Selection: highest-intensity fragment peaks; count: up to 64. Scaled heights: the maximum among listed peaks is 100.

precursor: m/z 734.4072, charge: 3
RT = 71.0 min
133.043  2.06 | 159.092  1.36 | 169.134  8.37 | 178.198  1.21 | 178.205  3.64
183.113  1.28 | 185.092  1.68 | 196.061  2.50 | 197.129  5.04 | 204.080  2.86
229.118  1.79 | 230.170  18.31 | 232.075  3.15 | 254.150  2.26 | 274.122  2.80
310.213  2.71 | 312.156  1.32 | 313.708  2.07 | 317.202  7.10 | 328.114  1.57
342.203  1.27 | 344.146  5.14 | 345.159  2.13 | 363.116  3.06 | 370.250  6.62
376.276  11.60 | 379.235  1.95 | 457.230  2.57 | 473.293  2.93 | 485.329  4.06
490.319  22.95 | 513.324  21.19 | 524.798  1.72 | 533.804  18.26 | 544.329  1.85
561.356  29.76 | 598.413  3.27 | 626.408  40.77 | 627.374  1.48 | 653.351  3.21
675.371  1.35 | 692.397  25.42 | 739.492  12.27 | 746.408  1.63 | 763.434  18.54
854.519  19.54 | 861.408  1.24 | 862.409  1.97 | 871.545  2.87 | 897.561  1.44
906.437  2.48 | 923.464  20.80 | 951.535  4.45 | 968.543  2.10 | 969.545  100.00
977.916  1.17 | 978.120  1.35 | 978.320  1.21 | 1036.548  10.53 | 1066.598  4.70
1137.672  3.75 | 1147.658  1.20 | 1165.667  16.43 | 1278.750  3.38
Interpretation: [TMT6plex]-SPVLLDDPVLC[Carbamidomethyl]AMANK[TMT6plex]
Match confidence: 0.99
PTMs: a TMT 6/10/11-plex tag on the N-terminus, carbamidomethylation on C11 and a TMT 6/10/11-plex tag on K16
Formula: C91[13C]8H167N21[15N]2O28S2
Theoretical neutral mass: 2200.2001 Da
Mass error: -0.2 ppm
Cleavages seen: 14 of 15
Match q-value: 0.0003
Protein: 3-alpha-hydroxysteroid dehydrogenase type 1 (Akr1c14, Q91WT7)
Residues: 232-247
Protein's organism: Mus musculus
Neutral mass: 2200.200 Da
Order not fixed by the main ion series: P2-V3
Fragment ions:
m/z 133.043: Imm-C(cam)
m/z 169.134: internal PV-CO
m/z 197.129: internal PV
m/z 204.080: internal C[Carbamidomethyl]A-CO
m/z 229.118: internal LD
m/z 230.170: whole tag
m/z 232.075: internal C[Carbamidomethyl]A
m/z 274.122: internal LC[Carbamidomethyl]
m/z 310.213: internal PVL
m/z 312.156: internal DPV
m/z 317.202: b(1)
m/z 328.114: internal DDP
m/z 342.203: internal LLD
m/z 344.146: internal LDD
m/z 345.159: internal LC[Carbamidomethyl]A
m/z 363.116: internal C[Carbamidomethyl]AM
m/z 376.276: y(1)
m/z 457.230: internal LLDD
m/z 473.293: y(2)-NH3
m/z 485.329: a(3)
m/z 490.319: y(2)
m/z 513.324: b(3)
m/z 544.329: y(3)-NH3
m/z 561.356: y(3)
m/z 598.413: a(4)
m/z 626.408: b(4)
m/z 653.351: internal PVLLDD
m/z 675.371: y(4)-NH3
m/z 692.397: y(4)
m/z 739.492: b(5)
m/z 746.408: y(5)-NH3
m/z 763.434: y(5)
m/z 854.519: b(6)
m/z 906.437: y(6)-NH3
m/z 923.464: y(6)
m/z 951.535: b(7)-H2O
m/z 969.545: b(7)
m/z 1036.548: y(7)
m/z 1066.598: b(8)
m/z 1137.672: a(9)
m/z 1147.658: b(9)-H2O
m/z 1165.667: b(9)
m/z 1278.750: b(10)

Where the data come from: Sample origin: Mus musculus. Experimental condition: run type: fraction series; material: liver; genotype: Hlcs floxed; time: 24 h fasted; tmt mix: eGFP-injected control and iCre-injected Hlcs liver knockout; fraction: 8. Digestion: trypsin. Spectra were recorded on Orbitrap Fusion Lumos using HCD fragmentation.